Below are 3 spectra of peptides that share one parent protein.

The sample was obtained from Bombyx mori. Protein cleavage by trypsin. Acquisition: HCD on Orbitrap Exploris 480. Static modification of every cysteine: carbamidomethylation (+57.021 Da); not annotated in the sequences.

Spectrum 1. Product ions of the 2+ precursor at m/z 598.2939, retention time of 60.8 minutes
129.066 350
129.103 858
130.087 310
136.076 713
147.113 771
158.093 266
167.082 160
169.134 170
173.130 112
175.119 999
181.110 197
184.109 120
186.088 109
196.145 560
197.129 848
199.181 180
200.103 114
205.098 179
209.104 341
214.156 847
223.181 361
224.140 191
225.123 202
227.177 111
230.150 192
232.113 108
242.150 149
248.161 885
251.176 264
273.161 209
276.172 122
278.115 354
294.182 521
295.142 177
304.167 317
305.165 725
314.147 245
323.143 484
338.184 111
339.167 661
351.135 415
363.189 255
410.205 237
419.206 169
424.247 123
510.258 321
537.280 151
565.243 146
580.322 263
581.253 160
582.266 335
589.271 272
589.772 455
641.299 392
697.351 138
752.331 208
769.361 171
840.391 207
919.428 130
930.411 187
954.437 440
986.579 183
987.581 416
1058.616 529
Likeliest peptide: QINAQMFDTK (firm, 99%)
Matched peaks: 248.161 (y2+) | 129.103 (y1-H2O+) | 214.156 (a2+) | 147.113 (y1+) | 339.167 (b3-NH3+) | 954.437 (y8+) | 641.299 (y5+) | 510.258 (y4+) | 130.087 (y1-NH3+) | 363.189 (y3+) | 314.147 (int. NAQ) | 410.205 (b4-NH3+) | 752.331 (y6-NH3+) | 840.391 (y7+) | 225.123 (b2-NH3+) | 230.150 (y2-H2O+) | 224.140 (b2-H2O+) | 930.411 (b8-H2O+) | 769.361 (y6+) | 537.280 (b5-H2O+) | 242.150 (b2+) | 338.184 (b3-H2O+)

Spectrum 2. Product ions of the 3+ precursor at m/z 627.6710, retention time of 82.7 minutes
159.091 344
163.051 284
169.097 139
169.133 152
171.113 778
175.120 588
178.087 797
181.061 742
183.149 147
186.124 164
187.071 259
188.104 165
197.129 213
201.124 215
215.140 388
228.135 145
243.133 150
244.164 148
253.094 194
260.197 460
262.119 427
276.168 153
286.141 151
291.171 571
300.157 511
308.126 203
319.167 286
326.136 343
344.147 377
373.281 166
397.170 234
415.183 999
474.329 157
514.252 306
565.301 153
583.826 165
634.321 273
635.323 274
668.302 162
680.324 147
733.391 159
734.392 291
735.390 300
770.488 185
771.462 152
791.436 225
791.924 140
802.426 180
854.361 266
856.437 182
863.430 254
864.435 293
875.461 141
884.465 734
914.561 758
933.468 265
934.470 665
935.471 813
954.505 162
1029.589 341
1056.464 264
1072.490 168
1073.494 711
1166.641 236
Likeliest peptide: LGELNSTHDPETLTLLK (firm, 99%)
Matched peaks: 171.113 (b2+) | 914.561 (y8+) | 884.465 (y16++) | 300.157 (b3+) | 260.197 (y2+) | 1029.589 (y9+) | 1166.641 (y10+) | 791.436 (y14++) | 373.281 (y3+) | 583.826 (y10++) | 474.329 (y4+) | 875.461 (y16-H2O++)

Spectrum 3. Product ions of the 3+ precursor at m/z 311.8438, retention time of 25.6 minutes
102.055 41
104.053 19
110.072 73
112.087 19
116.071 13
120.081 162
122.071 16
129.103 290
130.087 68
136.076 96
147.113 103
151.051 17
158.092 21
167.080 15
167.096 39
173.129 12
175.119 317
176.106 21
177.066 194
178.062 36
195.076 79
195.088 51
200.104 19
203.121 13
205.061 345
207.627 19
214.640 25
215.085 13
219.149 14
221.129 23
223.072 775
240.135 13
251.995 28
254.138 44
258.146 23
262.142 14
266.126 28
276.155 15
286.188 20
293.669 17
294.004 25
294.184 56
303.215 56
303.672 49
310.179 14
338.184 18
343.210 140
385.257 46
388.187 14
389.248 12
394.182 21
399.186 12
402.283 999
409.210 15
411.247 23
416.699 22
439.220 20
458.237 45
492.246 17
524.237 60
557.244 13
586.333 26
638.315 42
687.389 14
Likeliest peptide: VFTKDPAR (firm, 99%)
Matched peaks: 175.119 (y1+) | 120.081 (F immonium) | 343.210 (y3+) | 458.237 (y4+) | 586.333 (y5+) | 158.092 (y1-NH3+) | 112.087 (R-NH3 immonium) | 293.669 (y5++) | 409.210 (y7-NH3++) | 219.149 (a2+)

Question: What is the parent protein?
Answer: Phospholipase A-2-activating protein (A0A8R1WKP8).

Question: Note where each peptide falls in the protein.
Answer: VFTKDPAR (296-303), LGELNSTHDPETLTLLK (557-573), QINAQMFDTK (598-607).

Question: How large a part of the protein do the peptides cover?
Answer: 35 of 772 residues; coverage 5%.